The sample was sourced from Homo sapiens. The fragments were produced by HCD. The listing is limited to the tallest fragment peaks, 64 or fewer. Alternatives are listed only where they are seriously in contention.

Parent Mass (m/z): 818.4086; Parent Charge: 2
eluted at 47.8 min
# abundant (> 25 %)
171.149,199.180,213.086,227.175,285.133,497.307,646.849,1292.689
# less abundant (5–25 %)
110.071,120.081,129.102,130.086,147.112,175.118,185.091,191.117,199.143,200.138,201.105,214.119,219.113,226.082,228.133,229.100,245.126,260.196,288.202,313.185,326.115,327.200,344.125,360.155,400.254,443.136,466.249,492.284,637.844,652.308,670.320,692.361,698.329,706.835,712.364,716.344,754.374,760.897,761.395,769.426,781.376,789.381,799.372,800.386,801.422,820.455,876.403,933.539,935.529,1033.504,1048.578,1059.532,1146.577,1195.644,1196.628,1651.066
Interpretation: DPMPFDIKAEMTLK
Confidence: 99%
Chemical formula: C73H118N16O22S2 | Bonds covered: 11 of 13 | Protein match: Carbonyl reductase [NADPH] 3 (CBR3, O75828) | Protein positions: 99-112 | Order taken from the database: A9-E10, M11-T12
Peak assignments: 120.081 -> imm. F, 129.102 -> y(1)-H2O, 130.086 -> y(1)-NH3, 147.112 -> y(1), 185.091 -> a(2), 200.138 -> internal KA, 201.105 -> internal PM-CO, 213.086 -> b(2), 229.100 -> internal PM, 245.126 -> internal PF, 260.196 -> y(2), 326.115 -> b(3)-H2O, 344.125 -> b(3), 360.155 -> internal PFD, 492.284 -> y(4), 637.844 -> y(11)-H2O^2+, 646.849 -> y(11)^2+, 692.361 -> y(6), 712.364 -> y(12)^2+, 760.897 -> y(13)^2+, 761.395 -> y(13)^2+ iso1, 820.455 -> y(7), 933.539 -> y(8), 1048.578 -> y(9), 1195.644 -> y(10), 1292.689 -> y(11)